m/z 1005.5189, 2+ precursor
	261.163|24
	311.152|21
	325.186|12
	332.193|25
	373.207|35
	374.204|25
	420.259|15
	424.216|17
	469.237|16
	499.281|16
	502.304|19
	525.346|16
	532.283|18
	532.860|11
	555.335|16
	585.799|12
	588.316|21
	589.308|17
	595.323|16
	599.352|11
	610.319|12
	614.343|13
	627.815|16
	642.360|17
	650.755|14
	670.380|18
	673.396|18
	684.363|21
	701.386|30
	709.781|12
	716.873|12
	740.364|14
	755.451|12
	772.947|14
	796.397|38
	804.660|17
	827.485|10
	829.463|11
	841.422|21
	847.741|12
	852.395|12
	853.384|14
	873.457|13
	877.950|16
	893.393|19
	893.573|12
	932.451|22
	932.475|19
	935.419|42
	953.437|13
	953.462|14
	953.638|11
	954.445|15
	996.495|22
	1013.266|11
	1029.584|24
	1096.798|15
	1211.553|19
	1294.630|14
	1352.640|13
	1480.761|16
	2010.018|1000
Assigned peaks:
y3 +PEK 373.207
y7 852.395
y8 +T 953.437
y13^2 740.364
b2 +FL 261.163
b3 +A 332.193
b6 +AQG 588.316
b7 +L 701.386
b17^2 932.451
y4-H2O 469.237
y8-H2O 935.419
b7-NH3 684.363
a7 673.396
parent-H2O^2 996.495
parent 2010.018
y8 isotope 954.445
Peptide: FLAAQGLVAWTH(+57.02)GNNPEK
Probability: 35%
Neutral mass: 2009.023 Da

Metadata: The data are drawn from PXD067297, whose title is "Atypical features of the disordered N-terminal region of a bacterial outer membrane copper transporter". Organism(s): Caulobacter vibrioides NA1000. Experimental condition: strain: NA1000; medium: PYE. Proteolysis was carried out with trypsin. Instrument used: timsTOF Pro.